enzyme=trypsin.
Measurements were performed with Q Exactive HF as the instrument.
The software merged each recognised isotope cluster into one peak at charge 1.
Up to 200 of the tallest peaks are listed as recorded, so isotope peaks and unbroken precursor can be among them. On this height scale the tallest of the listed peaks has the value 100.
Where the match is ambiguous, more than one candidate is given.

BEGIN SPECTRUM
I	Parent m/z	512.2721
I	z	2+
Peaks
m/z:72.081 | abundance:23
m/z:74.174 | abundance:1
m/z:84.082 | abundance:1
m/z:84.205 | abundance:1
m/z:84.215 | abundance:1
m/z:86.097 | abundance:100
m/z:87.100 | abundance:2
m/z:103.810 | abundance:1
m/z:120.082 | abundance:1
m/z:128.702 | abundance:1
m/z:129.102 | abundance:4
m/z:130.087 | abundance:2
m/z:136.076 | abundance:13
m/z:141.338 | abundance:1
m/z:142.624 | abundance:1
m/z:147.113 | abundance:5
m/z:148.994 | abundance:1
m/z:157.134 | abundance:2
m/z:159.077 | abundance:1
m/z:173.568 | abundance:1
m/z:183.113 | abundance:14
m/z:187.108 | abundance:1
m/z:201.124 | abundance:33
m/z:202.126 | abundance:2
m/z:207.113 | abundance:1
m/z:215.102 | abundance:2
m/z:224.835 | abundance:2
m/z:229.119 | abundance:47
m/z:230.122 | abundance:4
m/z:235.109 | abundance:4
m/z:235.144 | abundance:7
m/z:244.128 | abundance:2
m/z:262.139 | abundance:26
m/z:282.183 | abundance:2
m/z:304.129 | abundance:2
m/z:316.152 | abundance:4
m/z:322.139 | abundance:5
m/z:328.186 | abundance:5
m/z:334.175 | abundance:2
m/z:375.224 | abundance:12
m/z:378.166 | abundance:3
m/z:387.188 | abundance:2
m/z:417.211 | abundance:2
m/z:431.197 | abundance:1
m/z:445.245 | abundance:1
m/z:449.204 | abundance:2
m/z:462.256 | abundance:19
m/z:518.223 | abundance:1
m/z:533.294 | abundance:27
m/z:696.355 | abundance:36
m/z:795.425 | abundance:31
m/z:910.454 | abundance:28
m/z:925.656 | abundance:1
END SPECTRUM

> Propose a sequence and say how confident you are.
IDVYASLDK (prob. 0.99)

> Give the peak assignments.
72.08	V immonium
84.08	K-NH3 immonium
86.10	L/I immonium
87.10	L/I immonium isotope
129.10	y1-H2O
130.09	y1-NH3
136.08	Y immonium
147.11	y1
159.08	internal AS
187.11	internal DV-CO
201.12	a2
202.13	a2 isotope
207.11	internal YA-CO
215.10	internal DV
229.12	b2
230.12	b2 isotope
235.11	internal YA
244.13	y2-H2O
262.14	y2
304.13	internal YAS-H2O
316.15	internal SLD
322.14	internal YAS
328.19	b3
334.18	internal VYA
375.22	y3
378.17	internal DVY
387.19	internal ASLD
449.20	internal DVYA
462.26	y4
533.29	y5
696.36	y6
795.43	y7
910.45	y8

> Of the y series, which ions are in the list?
y1, y2, y3, y4, y5, y6, y7 and y8.

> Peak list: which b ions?
b2 and b3.

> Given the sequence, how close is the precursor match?
The m/z should be 512.2715 in theory, so the error is +1.2 ppm.

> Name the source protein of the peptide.
Glycoside hydrolase family 93 protein (BJF96_g1908, A0AA44WNX4), residues 134 to 142 (shared; other genes: 1).